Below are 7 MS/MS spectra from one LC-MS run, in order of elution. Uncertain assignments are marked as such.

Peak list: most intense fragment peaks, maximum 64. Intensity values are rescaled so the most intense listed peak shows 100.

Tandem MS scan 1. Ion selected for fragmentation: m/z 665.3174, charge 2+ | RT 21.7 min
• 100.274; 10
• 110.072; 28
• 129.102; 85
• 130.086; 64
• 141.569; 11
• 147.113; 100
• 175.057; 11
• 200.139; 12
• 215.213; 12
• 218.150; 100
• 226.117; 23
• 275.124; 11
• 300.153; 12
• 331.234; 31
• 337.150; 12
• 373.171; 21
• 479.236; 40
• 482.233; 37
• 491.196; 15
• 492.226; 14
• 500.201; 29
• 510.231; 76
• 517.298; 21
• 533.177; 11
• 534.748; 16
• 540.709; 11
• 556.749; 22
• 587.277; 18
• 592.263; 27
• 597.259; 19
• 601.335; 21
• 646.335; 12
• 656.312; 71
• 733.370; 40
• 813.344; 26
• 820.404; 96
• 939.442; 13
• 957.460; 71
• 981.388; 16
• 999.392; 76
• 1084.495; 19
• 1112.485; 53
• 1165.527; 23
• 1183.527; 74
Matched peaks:
* 147.113 = y1 +K
* 218.150 = y2 +A
* 331.234 = y3 +L
* 517.298 = y5 +GE
* 646.335 = y6 +E
* 733.370 = y7 +S
* 820.404 = y8 +S
* 957.460 = y9 +H
* 479.236 = y9++
* 587.277 = y11++ +SE
* 373.171 = b3 +(+27.99)-KSE
* 510.231 = b4 +H
* 597.259 = b5 +S
* 813.344 = b7 +SE
* 999.392 = b9 +GE
* 500.201 = b9++
* 1112.485 = b10 +L
* 556.749 = b10++
* 1183.527 = b11 +A
* 592.263 = b11++
* 130.086 = y1-NH3
* 200.139 = y2-H2O
* 939.442 = y9-H2O
* 534.748 = y10-H2O++
* 226.117 = b2-H2O
* 492.226 = b4-H2O
* 981.388 = b9-H2O
* 491.196 = b9-H2O++
* 1165.527 = b11-H2O
* 129.102 = a1
* 482.233 = a4
* 1084.495 = a10
* 656.312 = precursor-H2O++
* 300.153 = internal GEL
* 110.072 = imm H
Suggested sequence: (+27.99)-KSEHSSEGELAK [85%]
Calculated monoisotopic mass: 1328.6208 Da | Mass error: -0.4 ppm | Bonds covered: 9 of 11 | Source protein: Basigin (Bsg, P18572) | Taxon: Mus musculus

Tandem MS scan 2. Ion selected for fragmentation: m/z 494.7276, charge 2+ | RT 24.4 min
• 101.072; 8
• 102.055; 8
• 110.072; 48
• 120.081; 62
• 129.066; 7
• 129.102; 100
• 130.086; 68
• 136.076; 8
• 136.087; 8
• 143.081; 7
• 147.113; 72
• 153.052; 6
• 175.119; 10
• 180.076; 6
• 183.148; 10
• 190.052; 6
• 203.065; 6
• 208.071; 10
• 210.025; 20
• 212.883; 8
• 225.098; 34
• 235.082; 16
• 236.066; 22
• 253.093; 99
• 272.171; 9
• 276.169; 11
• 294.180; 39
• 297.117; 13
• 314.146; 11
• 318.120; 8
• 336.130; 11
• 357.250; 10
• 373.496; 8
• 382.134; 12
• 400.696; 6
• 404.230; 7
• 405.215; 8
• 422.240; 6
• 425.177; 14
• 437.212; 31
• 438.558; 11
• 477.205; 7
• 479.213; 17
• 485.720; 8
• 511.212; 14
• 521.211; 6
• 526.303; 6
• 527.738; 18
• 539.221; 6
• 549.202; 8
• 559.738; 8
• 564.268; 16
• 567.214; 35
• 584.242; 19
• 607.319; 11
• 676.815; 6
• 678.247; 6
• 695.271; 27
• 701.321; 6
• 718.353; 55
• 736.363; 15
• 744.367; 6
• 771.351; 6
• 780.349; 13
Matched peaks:
* 147.113 = y1 +K
* 294.180 = y2 +F
* 422.240 = y3 +Q
* 607.319 = y5 +NA
* 736.363 = y6 +T(+27.99)
* 437.212 = y7++ +H
* 253.093 = b2 +DH
* 382.134 = b3 +T(+27.99)
* 567.214 = b5 +NA
* 695.271 = b6 +Q
* 129.102 = y1-H2O
* 130.086 = y1-NH3
* 276.169 = y2-H2O
* 404.230 = y3-H2O
* 405.215 = y3-NH3
* 718.353 = y6-H2O
* 235.082 = b2-H2O
* 549.202 = b5-H2O
* 678.247 = b6-NH3
* 225.098 = a2
* 539.221 = a5
* 485.720 = precursor-H2O++
* 314.146 = internal NAQ
* 101.072 = imm Q
* 110.072 = imm H
* 120.081 = imm F
Suggested sequence: DHT(+27.99)NAQFK [90%]
Calculated monoisotopic mass: 987.4410 Da | Mass error: -0.4 ppm | Bonds covered: 6 of 7 | Source protein: NADH dehydrogenase [ubiquinone] iron-sulfur protein 3, mitochondrial (Ndufs3, Q9DCT2) | Taxon: Mus musculus

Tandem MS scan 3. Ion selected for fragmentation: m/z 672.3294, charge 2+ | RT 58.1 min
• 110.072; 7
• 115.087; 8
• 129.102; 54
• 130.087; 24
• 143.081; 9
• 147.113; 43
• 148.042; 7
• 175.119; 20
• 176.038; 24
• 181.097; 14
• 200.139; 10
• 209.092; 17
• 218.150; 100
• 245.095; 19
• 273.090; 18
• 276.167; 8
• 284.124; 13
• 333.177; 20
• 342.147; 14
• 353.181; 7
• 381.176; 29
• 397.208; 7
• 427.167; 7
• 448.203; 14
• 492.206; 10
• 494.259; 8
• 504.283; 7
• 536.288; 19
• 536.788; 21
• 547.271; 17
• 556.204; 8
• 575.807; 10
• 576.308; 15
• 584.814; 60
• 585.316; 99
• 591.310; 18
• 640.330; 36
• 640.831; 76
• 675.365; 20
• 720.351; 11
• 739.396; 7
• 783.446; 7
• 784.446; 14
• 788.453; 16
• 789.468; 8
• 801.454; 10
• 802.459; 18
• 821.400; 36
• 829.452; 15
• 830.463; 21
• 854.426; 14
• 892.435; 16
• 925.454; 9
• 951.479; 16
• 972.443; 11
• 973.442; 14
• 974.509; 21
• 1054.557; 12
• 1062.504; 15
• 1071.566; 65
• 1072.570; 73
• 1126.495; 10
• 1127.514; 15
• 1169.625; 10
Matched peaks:
* 147.113 = y1 +K
* 218.150 = y2 +A
* 333.177 = y3 +D
* 448.203 = y4 +D
* 547.271 = y5 +V
* 675.365 = y6 +K
* 788.453 = y7 +I
* 974.509 = y9 +GE
* 1071.566 = y10 +P
* 536.288 = y10++
* 584.814 = y11++ +P
* 176.038 = b1 +(+27.99)-M(+15.99)
* 273.090 = b2 +P
* 427.167 = b4 +PG
* 556.204 = b5 +E
* 129.102 = y1-H2O
* 130.087 = y1-NH3
* 200.139 = y2-H2O
* 575.807 = y11-H2O++
* 209.092 = b2-CH4SO
* 492.206 = b5-CH4SO
* 1062.504 = b10-CH4SO
* 148.042 = a1
* 245.095 = a2
* 342.147 = a3
* 640.330 = precursor-CH4SO++
* 284.124 = internal PGE
* 381.176 = internal PPGE
* 397.208 = internal PGEI
* 494.259 = internal PPGEI
* 536.788 = y10++ isotope
* 1072.570 = y10 isotope
Suggested sequence: (+27.99)-M(+15.99)PPGEIKVDDAK [90%]
Calculated monoisotopic mass: 1342.6439 Da | Mass error: +0.3 ppm | Bonds covered: 11 of 11 | Source protein: NADH dehydrogenase [ubiquinone] iron-sulfur protein 2, mitochondrial (Ndufs2, Q91WD5) | Taxon: Mus musculus

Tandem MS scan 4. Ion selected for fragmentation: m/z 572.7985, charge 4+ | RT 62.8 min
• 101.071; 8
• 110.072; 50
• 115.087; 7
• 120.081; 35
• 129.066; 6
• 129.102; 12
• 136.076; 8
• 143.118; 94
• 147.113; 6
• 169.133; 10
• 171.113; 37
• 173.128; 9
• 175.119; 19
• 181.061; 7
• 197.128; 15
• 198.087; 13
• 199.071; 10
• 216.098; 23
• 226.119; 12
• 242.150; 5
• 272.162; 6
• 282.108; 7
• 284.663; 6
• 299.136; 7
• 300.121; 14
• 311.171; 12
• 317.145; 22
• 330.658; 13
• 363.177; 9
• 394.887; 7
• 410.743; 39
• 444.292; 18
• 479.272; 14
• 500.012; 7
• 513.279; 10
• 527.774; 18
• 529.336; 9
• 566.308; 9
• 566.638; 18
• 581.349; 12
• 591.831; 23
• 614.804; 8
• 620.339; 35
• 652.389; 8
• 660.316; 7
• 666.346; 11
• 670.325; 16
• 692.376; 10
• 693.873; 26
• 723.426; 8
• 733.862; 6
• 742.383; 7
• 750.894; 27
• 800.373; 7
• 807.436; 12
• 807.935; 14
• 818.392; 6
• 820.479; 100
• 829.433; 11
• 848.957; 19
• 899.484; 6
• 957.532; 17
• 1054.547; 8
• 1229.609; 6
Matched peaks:
* 175.119 = y1 +R
* 444.292 = y4 +GVL
* 581.349 = y5 +H
* 652.389 = y6 +A
* 723.426 = y7 +A
* 820.479 = y8 +P
* 410.743 = y8++
* 957.532 = y9 +H
* 479.272 = y9++
* 591.831 = y11++ +PQ
* 394.887 = y11+++
* 620.339 = y12++ +G
* 693.873 = y13++ +F
* 750.894 = y14++ +N
* 807.436 = y15++ +L
* 171.113 = b2 +AV
* 272.162 = b3 +T
* 742.383 = y14-NH3++
* 848.957 = y16-H2O++
* 143.118 = a2
* 198.087 = internal TN-H2O
* 216.098 = internal TN
* 226.119 = internal PQ
* 363.177 = internal PQH
* 101.071 = imm Q
* 110.072 = imm H
* 120.081 = imm F
* 807.935 = y15++ isotope
Suggested sequence: AVTNM(+57.02)TLNFGPQHPAAHGVLR [50%]; alternatively (+57.02)-AVTNMTLNFGPQHPAAHGVLR [10%]
The peaks do not settle the modification site.

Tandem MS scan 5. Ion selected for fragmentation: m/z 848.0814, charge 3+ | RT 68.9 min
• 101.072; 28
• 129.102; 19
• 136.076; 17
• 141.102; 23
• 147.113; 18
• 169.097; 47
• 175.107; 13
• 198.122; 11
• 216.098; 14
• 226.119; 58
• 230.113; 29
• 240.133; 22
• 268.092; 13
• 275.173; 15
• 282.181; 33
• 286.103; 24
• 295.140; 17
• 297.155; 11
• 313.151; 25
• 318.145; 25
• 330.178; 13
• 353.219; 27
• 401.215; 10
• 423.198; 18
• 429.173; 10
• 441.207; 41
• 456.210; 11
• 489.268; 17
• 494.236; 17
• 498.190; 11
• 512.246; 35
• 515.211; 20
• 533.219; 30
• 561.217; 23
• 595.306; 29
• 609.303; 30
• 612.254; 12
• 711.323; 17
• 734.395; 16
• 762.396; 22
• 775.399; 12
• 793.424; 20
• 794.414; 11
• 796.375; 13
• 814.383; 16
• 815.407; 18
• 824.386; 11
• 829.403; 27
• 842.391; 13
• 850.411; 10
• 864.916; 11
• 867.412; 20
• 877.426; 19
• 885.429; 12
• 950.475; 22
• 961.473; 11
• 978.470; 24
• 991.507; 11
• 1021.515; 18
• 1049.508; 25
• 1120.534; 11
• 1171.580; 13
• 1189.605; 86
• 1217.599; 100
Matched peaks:
* 147.113 = y1 +K
* 275.173 = y2 +Q
* 489.268 = y4 +S(+27.99)V
* 762.396 = y7 +SSV
* 877.426 = y8 +D
* 978.470 = y9 +T
* 1049.508 = y10 +A
* 1120.534 = y11 +A
* 1217.599 = y12 +P
* 609.303 = y12++
* 829.403 = y16++
* 864.916 = y17++ +A
* 533.219 = b5
* 885.429 = b9
* 129.102 = y1-H2O
* 286.103 = b3-H2O
* 515.211 = b5-H2O
* 612.254 = b6-H2O
* 796.375 = b8-H2O
* 867.412 = b9-H2O
* 240.133 = internal PAA
* 282.181 = internal PAI
* 295.140 = internal PQS-H2O
* 297.155 = internal APQ
* 313.151 = internal PQS
* 353.219 = internal PAIA
* 441.207 = internal PQSQ
* 456.210 = internal PAATD
* 101.072 = imm Q
Suggested sequence: DSTQTPAIAPQSQPAATDSSVS(+27.99)VQK [80%]

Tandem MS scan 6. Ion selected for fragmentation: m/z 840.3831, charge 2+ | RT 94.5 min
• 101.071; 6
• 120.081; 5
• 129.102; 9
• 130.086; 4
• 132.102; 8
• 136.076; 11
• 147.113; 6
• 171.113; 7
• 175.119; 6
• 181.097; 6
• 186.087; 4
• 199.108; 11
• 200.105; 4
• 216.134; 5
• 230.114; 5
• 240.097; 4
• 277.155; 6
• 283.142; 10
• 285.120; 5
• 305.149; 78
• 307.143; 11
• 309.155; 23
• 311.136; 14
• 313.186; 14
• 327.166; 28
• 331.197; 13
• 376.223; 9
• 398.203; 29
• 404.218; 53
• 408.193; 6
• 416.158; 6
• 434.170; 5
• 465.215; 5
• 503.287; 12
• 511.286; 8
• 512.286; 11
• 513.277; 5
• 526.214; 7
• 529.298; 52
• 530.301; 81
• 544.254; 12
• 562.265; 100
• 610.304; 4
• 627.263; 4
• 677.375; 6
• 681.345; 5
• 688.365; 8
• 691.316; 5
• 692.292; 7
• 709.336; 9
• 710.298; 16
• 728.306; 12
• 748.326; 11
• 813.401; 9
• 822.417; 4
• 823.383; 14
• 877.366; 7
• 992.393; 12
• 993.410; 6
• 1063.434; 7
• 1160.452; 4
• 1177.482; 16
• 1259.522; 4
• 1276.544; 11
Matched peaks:
* 147.113 = y1 +K
* 307.143 = y2 +C(+57.02)
* 408.193 = y3 +T
* 465.215 = y4 +G
* 562.265 = y5 +P
* 691.316 = y6 +E
* 748.326 = y7 +G
* 877.366 = y8 +E
* 992.393 = y9 +D
* 1063.434 = y10 +A
* 1177.482 = y11 +N
* 1276.544 = y12 +V
* 305.149 = b2 +(+27.99)-YL
* 404.218 = b3 +V
* 503.287 = b4 +V
* 688.365 = b6 +NA
* 129.102 = y1-H2O
* 130.086 = y1-NH3
* 544.254 = y5-H2O
* 1160.452 = y11-NH3
* 1259.522 = y12-NH3
* 277.155 = a2
* 376.223 = a3
* 186.087 = internal NA
* 313.186 = internal VVN
* 416.158 = internal PGTC(+57.02)
* 136.076 = imm Y
Suggested sequence: (+27.99)-YLVVNADEGEPGTC(+57.02)K [90%]
Calculated monoisotopic mass: 1678.7509 Da | Mass error: +0.5 ppm | Bonds covered: 13 of 14 | Source protein: NADH dehydrogenase [ubiquinone] flavoprotein 1, mitochondrial (Ndufv1, Q91YT0) | Taxon: Mus musculus

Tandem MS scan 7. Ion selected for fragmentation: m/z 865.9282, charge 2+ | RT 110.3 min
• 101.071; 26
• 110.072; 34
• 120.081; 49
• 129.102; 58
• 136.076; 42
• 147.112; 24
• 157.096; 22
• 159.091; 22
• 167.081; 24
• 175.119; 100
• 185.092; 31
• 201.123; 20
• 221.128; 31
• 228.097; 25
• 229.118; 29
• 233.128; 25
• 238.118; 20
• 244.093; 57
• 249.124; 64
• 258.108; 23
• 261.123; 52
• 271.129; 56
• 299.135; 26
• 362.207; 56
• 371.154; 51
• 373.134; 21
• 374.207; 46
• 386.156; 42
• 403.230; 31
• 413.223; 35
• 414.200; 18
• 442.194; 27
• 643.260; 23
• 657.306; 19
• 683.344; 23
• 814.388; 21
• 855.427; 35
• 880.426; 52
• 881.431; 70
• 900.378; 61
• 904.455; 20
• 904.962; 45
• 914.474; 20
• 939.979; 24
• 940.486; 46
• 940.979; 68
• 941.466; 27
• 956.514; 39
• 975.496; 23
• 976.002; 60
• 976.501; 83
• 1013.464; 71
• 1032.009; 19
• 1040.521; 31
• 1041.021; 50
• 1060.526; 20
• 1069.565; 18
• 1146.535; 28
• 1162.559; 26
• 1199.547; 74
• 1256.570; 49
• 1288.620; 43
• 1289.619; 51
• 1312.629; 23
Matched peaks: no assignments
Suggested sequence: not identified

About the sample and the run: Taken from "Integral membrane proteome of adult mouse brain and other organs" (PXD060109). This one is from Mus musculus. Experimental condition: genotype: wild type; material: heart; extract: integral membrane fraction (carbonate-extracted); time: adult. Digestion enzyme: trypsin.